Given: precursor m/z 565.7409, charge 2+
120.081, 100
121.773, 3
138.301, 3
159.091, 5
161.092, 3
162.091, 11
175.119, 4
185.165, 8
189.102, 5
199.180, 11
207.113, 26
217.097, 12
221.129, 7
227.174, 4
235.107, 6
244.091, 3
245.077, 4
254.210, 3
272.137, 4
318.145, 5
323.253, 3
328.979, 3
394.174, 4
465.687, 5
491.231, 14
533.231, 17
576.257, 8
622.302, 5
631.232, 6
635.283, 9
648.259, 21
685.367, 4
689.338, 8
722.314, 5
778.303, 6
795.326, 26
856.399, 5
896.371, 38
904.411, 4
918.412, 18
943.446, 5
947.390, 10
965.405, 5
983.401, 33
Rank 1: FSTFDRDQD
Match probability: 0.99
Theoretical neutral mass: 1129.4676 Da; Error: -0.3 ppm; Intensity explained: 63%; Cleavages seen: 5 of 8; Protein match: Microfibril-associated glycoprotein 4 (MFAP4, P55083); Location: 185-193; Taxon: Homo sapiens; Observed mass: 1129.467 Da; Peptide ends: one end was not made by the enzyme; Order not fixed by the main ion series: R6-D9
Peak assignments: 120.08: imm F, 207.11: a2, 217.10: b2-H2O, 235.11: b2, 244.09: y2-H2O, 245.08: y2-NH3, 272.14: internal-DR, 318.15: b3-H2O, 533.23: y4, 631.23: y5-NH3, 648.26: y5, 778.30: y6-NH3, 795.33: y6, 896.37: y7, 983.40: y8

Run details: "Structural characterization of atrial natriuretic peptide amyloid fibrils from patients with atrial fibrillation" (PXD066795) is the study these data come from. The sample derives from Homo sapiens. Sample details: material: atrial amyloid fibril water extract; clinical group: atrial fibrillation with isolated atrial amyloidosis; extract: water extract of fibrils, trypsin digest. The digesting enzyme was trypsin. Spectra were acquired by HCD fragmentation; the instrument was Q Exactive HF.